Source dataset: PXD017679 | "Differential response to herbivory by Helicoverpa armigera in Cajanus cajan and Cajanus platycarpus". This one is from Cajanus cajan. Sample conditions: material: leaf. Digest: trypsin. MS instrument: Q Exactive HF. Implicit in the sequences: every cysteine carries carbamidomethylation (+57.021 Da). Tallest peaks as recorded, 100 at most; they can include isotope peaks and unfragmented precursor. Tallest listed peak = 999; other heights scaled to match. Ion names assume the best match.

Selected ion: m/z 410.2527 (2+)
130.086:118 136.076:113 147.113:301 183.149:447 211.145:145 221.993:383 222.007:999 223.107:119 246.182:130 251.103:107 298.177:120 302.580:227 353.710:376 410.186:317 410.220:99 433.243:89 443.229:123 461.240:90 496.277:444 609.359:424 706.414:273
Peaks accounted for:
y1-NH3 130.086
imm Y 136.076
y1 147.113
a2 183.149
b2 211.145
SY-CO internal 223.107
y2 246.182
SY internal 251.103
PIS internal 298.177
y6^2+ 353.710
PISY internal 461.240
y4 496.277
y5 609.359
y6 706.414
Possible peptides:
- IPISYVK [99%]
Modifications: none
Formula: C40H66N8O10
Theoretical neutral mass: 818.4902 Da
Mass error: +0.8 ppm
Intensity explained: 59%
Measured neutral mass: 818.491 Da
Stretches of unproven order: S4-Y5